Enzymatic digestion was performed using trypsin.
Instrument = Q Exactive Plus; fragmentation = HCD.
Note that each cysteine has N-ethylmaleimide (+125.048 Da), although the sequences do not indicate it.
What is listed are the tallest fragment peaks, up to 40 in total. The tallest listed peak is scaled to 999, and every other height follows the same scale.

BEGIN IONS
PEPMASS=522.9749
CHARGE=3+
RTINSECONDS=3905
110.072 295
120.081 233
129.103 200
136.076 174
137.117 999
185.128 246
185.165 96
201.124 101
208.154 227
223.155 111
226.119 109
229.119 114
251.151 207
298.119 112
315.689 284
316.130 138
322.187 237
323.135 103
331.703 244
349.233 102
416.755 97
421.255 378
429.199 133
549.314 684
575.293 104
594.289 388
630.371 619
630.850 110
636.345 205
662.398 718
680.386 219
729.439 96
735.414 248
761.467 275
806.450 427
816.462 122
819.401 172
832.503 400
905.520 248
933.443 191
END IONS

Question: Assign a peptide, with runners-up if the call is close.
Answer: AK[Label:13C(6)15N(2)]VEEAVAVLQVHR[Label:13C(6)15N(4)]
How sure: high

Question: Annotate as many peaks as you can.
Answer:
- y5, 662.40
- y4, 549.31
- b8, 806.45
- y7, 832.50
- y3, 421.26
- immonium H, 110.07
- y6, 761.47
- b9, 905.52
- b7, 735.41
- y1, 185.13
- y5 2+, 331.70
- y2, 322.19
- b2, 208.15
- y12 2+, 680.39
- b6, 636.35
- int(VEEA), 429.20
- int(VE), 229.12
- y11 2+, 630.85
- int(VE-CO), 201.12
- y7 2+, 416.76

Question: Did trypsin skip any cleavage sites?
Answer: No, none.

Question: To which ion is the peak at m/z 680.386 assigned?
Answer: m/z 680.386: y12 2+, the last 12 residues (VEEAVAVLQVHR), charge 2+.